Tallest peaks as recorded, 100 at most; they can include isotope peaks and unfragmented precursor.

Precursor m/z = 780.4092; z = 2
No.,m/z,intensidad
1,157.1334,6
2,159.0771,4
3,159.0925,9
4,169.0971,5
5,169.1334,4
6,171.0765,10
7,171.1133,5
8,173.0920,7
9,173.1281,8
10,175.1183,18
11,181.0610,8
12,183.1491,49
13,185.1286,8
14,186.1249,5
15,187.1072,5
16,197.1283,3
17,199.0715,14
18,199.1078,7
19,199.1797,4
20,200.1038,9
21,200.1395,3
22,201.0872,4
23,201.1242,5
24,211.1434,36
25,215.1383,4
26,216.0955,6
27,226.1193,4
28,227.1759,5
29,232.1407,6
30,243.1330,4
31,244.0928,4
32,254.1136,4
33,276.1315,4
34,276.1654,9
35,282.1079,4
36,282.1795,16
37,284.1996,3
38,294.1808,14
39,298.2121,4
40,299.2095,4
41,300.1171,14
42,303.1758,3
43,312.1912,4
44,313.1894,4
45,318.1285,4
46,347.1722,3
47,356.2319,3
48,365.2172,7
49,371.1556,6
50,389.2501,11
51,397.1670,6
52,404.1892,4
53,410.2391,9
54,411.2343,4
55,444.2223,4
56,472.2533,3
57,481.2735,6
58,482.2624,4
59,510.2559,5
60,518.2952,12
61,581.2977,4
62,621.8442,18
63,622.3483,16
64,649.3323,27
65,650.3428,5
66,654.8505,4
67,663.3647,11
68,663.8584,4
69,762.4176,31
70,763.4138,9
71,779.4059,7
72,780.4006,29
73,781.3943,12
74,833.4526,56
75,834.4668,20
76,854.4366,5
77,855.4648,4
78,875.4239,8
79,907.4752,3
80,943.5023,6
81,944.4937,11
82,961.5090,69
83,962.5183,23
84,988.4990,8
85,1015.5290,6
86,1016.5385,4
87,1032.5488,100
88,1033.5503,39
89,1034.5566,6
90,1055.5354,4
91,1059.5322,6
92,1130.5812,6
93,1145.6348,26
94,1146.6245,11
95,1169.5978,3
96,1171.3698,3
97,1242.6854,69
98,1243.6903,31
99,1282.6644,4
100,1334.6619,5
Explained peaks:
- y1 +R, 175.12
- y2 +T, 276.17
- y3 +I, 389.25
- y4 +E, 518.30
- y5 +M, 649.33
- y6 +L, 762.42
- y7 +A, 833.45
- y8 +Q, 961.51
- y9 +A, 1032.55
- y10 +L, 1145.63
- y11 +P, 1242.69
- y11²⁺, 621.84
- b3 +EST, 318.13
- y8-H2O, 943.50
- y8-NH3, 944.49
- y8-H2O²⁺, 472.25
- y9-NH3, 1015.53
- y12-H2O²⁺, 663.36
- b2-H2O, 199.07
- b3-H2O, 300.12
- b4-H2O, 397.17
- b5-H2O, 510.26
- b6-H2O, 581.30
- LA-CO internal, 157.13
- TP-CO internal, 171.11
- PL-CO internal, 183.15
- LA internal, 185.13
- IT-H2O internal, 197.13
- TP internal, 199.11
- AQ internal, 200.10
- PL internal, 211.14
- IT internal, 215.14
- EI internal, 243.13
- PLA internal, 282.18
- TPL-H2O internal, 294.18
- TPL internal, 312.19
- PLAQ internal, 410.24
- PLAQA internal, 481.27
- y11²⁺ 13C, 622.35
- y8 13C, 962.52
- y9-NH3 13C, 1016.54
- y9 13C, 1033.55
- y9 13C2, 1034.56
- y11 13C, 1243.69
Leading candidate: ESTPLAQALMEITR
Certainty: high
Modified residues: none
Chemical formula: C66H114N18O23S
Explained intensity: 71%
Cleavages seen: 11 of 13
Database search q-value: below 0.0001
Measured neutral mass: 1558.804 Da
Order not fixed by the main ion series: E1-T3

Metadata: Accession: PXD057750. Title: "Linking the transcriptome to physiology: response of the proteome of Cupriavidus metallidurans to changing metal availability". The sample material stems from Cupriavidus metallidurans CH34. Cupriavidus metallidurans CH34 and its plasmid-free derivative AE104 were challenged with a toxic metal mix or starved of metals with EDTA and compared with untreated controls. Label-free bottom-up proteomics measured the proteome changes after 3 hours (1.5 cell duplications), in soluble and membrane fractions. Sample conditions: medium: Tris-buffered mineral salt medium with sodium gluconate. Proteins were digested with trypsin. Fragment spectra were generated by HCD and measured on Orbitrap Exploris 480.